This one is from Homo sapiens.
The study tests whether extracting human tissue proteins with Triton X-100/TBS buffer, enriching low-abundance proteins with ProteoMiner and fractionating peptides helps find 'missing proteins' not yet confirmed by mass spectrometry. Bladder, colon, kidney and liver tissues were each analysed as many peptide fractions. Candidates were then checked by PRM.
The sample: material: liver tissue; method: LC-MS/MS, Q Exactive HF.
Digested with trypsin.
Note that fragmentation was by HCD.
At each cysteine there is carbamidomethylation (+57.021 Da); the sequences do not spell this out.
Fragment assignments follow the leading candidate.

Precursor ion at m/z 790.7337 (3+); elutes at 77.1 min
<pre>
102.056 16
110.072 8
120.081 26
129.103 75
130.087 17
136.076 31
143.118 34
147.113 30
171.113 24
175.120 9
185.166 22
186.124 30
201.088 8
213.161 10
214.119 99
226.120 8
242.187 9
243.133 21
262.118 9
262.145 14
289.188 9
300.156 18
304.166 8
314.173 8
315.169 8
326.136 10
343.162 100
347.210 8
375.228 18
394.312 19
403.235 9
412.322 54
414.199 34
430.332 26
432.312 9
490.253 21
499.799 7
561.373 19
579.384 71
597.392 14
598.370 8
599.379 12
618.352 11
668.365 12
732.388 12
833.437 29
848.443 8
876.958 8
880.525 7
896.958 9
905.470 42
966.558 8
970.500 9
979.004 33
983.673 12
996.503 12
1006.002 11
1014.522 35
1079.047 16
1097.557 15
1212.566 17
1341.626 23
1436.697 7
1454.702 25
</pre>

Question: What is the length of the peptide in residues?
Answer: 21 amino acid residues.

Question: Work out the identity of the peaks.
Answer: y1 +K 147.113; y3 +LD 375.228; y4 +D 490.253; y5 +K 618.352; y6 +N 732.388; y7 +T 833.437; y8 +Y 996.503; y9 +T 1097.557; y10 +D 1212.566; y11 +E 1341.626; y12 +L 1454.702; y14(2+) +LK 848.443; y15(2+) +G 876.958; y16(2+) +G 905.470; y17(2+) +F 979.004; y18(2+) +A 1014.522; y19(2+) +E 1079.047; b2 +[Carbamyl]-GL 214.119; b3 +E 343.162; b4 +A 414.199; y1-H2O 129.103; y1-NH3 130.087; y12-H2O 1436.697; y16-NH3(2+) 896.958; y17-NH3(2+) 970.500; y18-NH3(2+) 1006.002; a2 186.124; a3 315.169; internal-GL-CO 143.118; internal-GL 171.113; internal-EA 201.088; internal-LK 242.187; internal-LE 243.133; internal-FGG 262.118; internal-LEA 314.173; immonium E 102.056; immonium F 120.081; immonium Y 136.076

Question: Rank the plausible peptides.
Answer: [Carbamyl]-GLEAFGGLKLEDTYTNKDLDK
Chance of being right: 99%
Not ruled out: none close

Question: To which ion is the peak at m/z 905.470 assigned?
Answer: m/z 905.470 is assigned as y16(2+), that is, the last 16 residues (GGLKLEDTYTNKDLDK), charge 2+.

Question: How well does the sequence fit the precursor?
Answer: The computed m/z is 790.7323; the error is therefore +1.8 ppm.

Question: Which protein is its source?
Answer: Hydroxymethylglutaryl-CoA synthase, mitochondrial (HMGCS2, P54868), residues 334 to 354.

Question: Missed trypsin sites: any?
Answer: Missed after K9 and K17; count 2.